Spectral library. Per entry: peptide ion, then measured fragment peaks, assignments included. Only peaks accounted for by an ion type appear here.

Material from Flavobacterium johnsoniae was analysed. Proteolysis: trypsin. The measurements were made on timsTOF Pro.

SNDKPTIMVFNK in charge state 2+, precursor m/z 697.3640
261.157, 2 <y_2>
317.106, 1 <b_3>
408.222, 2 <y_3>
445.196, 1 <b_4>
507.290, 2 <y_4>
542.298, 3 <internal PTIMV>
638.333, 1 <y_5>
643.309, 1 <b_6>
653.845, 1 <y_11^2+>
688.346, 1 <prec-H2O^2+>
756.386, 2 <b_7>
931.490, 1 <y_8-H2O>
949.519, 22 <y_8>
986.487, 3 <b_9>
1077.614, 3 <y_9>
1133.557, 3 <b_10>
1192.636, 4 <y_10>
1393.714, 100 <prec>
Certainty: confident

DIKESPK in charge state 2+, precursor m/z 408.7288
244.167, 13 <y_2>
286.158, 10 <y_5-NH3^2+>
460.236, 85 <y_4>
468.246, 15 <b_4-H2O>
570.325, 26 <y_5-H2O>
573.292, 13 <b_5>
588.339, 100 <y_5>
Certainty: probable

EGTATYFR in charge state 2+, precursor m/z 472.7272
270.109, 2 <b_3-H2O>
274.139, 2 <internal TAT>
305.164, 9 <y_2-NH3>
322.188, 24 <y_2>
437.203, 2 <internal TATY>
442.194, 7 <b_5-H2O>
468.230, 4 <y_3-NH3>
485.250, 57 <y_3>
568.288, 6 <y_4-H2O>
586.299, 100 <y_4>
657.337, 67 <y_5>
758.386, 15 <y_6>
Certainty: confident

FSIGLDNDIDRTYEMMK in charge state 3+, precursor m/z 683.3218
235.108, 2 <b_2>
330.187, 4 <b_3-H2O>
405.212, 2 <b_4>
651.304, 2 <y_10^2+>
820.382, 1 <b_14^2+>
907.430, 24 <y_15^2+>
958.435, 2 <y_7>
1186.539, 6 <y_9>
1493.718, 2 <b_13-NH3>
1530.652, 19 <y_12>
1643.727, 5 <y_13>
1644.730, 9 <y_13 isotope>
1682.776, 1 <y_14-H2O>
1700.762, 100 <y_14>
1795.824, 2 <y_15-H2O>
1813.857, 42 <y_15>
1883.863, 4 <b_16-H2O>
1900.884, 40 <y_16>
2047.946, 8 <prec>
Certainty: confident